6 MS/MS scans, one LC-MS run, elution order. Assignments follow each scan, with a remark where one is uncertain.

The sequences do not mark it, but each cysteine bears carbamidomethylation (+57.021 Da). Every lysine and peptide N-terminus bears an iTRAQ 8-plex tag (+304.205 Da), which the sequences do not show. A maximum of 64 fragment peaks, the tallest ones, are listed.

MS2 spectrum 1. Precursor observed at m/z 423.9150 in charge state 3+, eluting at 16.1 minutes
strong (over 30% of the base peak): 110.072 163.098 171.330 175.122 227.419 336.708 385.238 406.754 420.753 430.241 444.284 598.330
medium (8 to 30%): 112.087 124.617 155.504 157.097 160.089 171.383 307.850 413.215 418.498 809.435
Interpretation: RPNPAPGTR, probability 85%
Modifications: only the fixed ones | Chemical formula: C47[13C]7H92N19[15N]O15 | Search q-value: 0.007 | Observed mass: 1268.723 Da
Peak labels:
  430.241 y4
  175.122 y1
  420.753 b5^2
  336.708 b3^2
  598.330 y6
  385.238 b4^2
  809.435 y8
  413.215 y4-17
  112.087 imm(R-17)

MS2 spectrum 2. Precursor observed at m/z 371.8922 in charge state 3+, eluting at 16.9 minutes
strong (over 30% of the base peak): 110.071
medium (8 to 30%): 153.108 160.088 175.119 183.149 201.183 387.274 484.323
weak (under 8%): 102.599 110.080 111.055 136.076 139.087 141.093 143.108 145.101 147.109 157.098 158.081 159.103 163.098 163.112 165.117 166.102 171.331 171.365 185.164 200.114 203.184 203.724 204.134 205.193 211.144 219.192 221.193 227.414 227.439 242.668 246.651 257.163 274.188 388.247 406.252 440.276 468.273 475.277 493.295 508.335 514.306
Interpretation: TSHPIVR, probability 85%
Modifications: only the fixed ones | Chemical formula: C42[13C]7H84N15[15N]O13 | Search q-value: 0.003 | Observed mass: 1112.655 Da
Peak labels:
  110.071 imm(H)
  484.323 y4
  183.149 internal PI-28
  175.119 y1
  387.274 y3
  211.144 internal PI
  274.188 y2
  475.277 b2-18
  257.163 y2-17
  493.295 b2
  406.252 b1
  242.668 y4^2

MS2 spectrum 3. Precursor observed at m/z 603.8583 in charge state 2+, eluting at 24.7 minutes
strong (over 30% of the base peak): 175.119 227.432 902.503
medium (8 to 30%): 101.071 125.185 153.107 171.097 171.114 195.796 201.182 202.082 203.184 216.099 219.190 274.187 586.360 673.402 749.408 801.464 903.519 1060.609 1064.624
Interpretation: TQSQLAVR, probability 95%
Modifications: only the fixed ones | Chemical formula: C44[13C]7H91N16[15N]O16 | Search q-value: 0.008 | Observed mass: 1205.702 Da
Peak labels:
  175.119 y1
  673.402 y6
  801.464 y7
  586.360 y5
  749.408 b4
  274.187 y2
  101.071 imm(Q)

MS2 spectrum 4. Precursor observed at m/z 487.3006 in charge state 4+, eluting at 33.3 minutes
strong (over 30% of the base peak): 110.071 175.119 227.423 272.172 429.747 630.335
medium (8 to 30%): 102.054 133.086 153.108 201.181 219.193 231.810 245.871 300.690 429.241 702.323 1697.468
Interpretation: no confident match
Observed mass: 1945.173 Da

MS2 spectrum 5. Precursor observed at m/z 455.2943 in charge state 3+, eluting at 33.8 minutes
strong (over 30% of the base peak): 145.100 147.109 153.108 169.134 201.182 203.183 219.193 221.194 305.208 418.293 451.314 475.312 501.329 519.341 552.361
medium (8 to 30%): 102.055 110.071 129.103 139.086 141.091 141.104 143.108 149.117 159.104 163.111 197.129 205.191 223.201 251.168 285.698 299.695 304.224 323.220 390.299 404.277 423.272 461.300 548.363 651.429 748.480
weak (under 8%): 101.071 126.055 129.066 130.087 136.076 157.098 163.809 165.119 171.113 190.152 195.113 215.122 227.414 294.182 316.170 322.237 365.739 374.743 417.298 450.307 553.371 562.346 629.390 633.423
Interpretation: ITPPVTK, probability 95%
Modifications: only the fixed ones | Chemical formula: C49[13C]14H110N14[15N]2O16 | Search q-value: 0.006 | Observed mass: 1362.861 Da
Peak labels:
  501.329 b2-18
  418.293 b1
  552.361 y2
  519.341 b2
  451.314 y1
  305.208 whole tag
  748.480 y4
  651.429 y3
  390.299 a1
  423.272 y5^2
  374.743 y4^2
  365.739 y4-18^2
  633.423 y3-18

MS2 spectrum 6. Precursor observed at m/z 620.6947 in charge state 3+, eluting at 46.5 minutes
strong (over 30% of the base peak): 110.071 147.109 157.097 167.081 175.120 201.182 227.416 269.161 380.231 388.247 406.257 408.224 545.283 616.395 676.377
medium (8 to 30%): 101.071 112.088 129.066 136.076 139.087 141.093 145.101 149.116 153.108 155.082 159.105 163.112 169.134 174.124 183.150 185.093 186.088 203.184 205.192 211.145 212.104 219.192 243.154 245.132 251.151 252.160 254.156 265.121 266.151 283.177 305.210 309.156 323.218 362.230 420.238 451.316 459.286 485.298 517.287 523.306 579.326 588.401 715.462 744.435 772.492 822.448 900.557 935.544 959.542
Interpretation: no confident match
Observed mass: 1859.062 Da

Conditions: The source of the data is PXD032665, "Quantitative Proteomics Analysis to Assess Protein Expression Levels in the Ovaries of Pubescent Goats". The sample was sourced from Capra hircus. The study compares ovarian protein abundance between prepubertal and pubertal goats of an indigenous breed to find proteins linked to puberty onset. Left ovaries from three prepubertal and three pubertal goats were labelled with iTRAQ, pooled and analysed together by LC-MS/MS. Sample conditions: strain: Anhui white goat; material: ovary; itraq mix: prepubertal and pubertal ovaries. Enzyme used for proteolysis: trypsin. Instrument for these spectra: Q Exactive HF.